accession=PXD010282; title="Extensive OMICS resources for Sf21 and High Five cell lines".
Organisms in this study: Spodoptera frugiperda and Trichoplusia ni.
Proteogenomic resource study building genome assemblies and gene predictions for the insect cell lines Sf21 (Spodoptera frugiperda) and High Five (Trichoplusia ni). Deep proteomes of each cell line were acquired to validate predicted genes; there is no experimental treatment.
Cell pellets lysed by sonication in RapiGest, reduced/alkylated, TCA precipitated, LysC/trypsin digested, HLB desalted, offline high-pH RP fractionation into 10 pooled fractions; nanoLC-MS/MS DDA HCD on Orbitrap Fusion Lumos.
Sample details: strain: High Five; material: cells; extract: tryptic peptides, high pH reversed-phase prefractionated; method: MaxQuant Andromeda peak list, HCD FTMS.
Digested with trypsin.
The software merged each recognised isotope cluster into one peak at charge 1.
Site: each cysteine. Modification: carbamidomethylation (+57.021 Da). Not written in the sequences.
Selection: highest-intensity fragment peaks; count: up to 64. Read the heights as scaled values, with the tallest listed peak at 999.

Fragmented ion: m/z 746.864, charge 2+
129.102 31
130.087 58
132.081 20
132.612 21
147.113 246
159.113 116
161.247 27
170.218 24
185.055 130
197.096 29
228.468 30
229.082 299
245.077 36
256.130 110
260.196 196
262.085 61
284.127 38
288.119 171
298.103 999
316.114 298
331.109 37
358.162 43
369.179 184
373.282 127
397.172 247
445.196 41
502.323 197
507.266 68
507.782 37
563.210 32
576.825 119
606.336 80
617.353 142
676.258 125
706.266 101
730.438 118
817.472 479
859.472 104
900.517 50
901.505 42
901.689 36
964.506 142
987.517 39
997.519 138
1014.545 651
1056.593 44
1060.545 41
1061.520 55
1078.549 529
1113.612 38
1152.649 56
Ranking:
* (ac)-ADSVNM(ox)SLDEIIK | 99%
Mods: acetylation on the N-terminus and oxidation on M6; Chemical formula: C62H105N15O25S; Calculated monoisotopic mass: 1491.7127 Da; Share of listed intensity explained: 76%; Bond coverage: 11 of 12; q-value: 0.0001; From protein: THO complex subunit 4C (LOC113492789, A0A7E5VD91)
Ions assigned: 147.113 -> y1+, 260.196 -> y2+, 373.282 -> y3+, 502.323 -> y4+, 617.353 -> y5+, 730.438 -> y6+, 817.472 -> y7+, 964.506 -> y8+, 1078.549 -> y9+, 229.082 -> b2+, 316.114 -> b3+, 676.258 -> b6+, 129.102 -> y1-H2O+, 130.087 -> y1-NH3+, 1014.545 -> y9-CH4SO+, 1060.545 -> y9-H2O+, 1061.520 -> y9-NH3+, 1113.612 -> y10-CH4SO+, 298.103 -> b3-H2O+, 397.172 -> b4-H2O+, 288.119 -> a3+, 245.077 -> DE internal, 262.085 -> NM(ox) internal, 358.162 -> LDE internal, 445.196 -> SLDE internal